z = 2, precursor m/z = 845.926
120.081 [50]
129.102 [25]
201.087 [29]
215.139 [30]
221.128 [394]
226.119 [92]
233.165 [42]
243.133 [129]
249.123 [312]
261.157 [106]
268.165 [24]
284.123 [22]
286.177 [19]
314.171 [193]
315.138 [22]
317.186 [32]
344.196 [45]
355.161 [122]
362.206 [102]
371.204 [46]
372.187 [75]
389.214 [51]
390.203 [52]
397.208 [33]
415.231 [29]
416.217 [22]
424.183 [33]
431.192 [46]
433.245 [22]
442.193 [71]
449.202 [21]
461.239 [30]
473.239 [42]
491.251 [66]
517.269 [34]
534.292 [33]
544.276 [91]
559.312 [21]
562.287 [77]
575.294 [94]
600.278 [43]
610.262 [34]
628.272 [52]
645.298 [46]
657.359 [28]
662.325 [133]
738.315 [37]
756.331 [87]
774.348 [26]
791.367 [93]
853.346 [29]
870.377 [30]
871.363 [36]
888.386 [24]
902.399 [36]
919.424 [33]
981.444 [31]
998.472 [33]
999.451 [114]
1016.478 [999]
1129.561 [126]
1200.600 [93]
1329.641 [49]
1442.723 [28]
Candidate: TFLEALPQESWQNK (0.99)
Modified residues: none
Chemical formula: C77H115N19O24
Monoisotopic mass: 1689.8362 Da
Intensity explained: 86%
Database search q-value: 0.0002
Measured neutral mass: 1689.837 Da
Interpreted peaks:
261.157 → y2
389.214 → y3
575.294 → y4
662.325 → y5
791.367 → y6
919.424 → y7
1016.478 → y8
1129.561 → y9
1200.600 → y10
1329.641 → y11
1442.723 → y12
249.123 → b2
362.206 → b3
491.251 → b4
562.287 → b5
129.102 → y1-H2O
371.204 → y3-H2O
372.187 → y3-NH3
645.298 → y5-NH3
774.348 → y6-NH3
902.399 → y7-NH3
998.472 → y8-H2O
999.451 → y8-NH3
344.196 → b3-H2O
473.239 → b4-H2O
544.276 → b5-H2O
657.359 → b6-H2O
221.128 → a2
534.292 → a5
201.087 → int(EA)
215.139 → int(LE-CO)
226.119 → int(PQ)
243.133 → int(LE)
314.171 → int(LEA)
355.161 → int(PQE)
390.203 → int(FLE)
442.193 → int(PQES)
461.239 → int(FLEA)
628.272 → int(PQESW)
756.331 → int(PQESWQ)
120.081 → immonium F

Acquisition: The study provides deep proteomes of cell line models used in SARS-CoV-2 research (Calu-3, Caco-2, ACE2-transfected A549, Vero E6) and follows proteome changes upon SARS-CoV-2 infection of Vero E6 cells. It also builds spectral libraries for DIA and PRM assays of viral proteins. Recorded for this sample: material: cells. Proteolysis was carried out with trypsin. The peptides were measured on Orbitrap Fusion Lumos.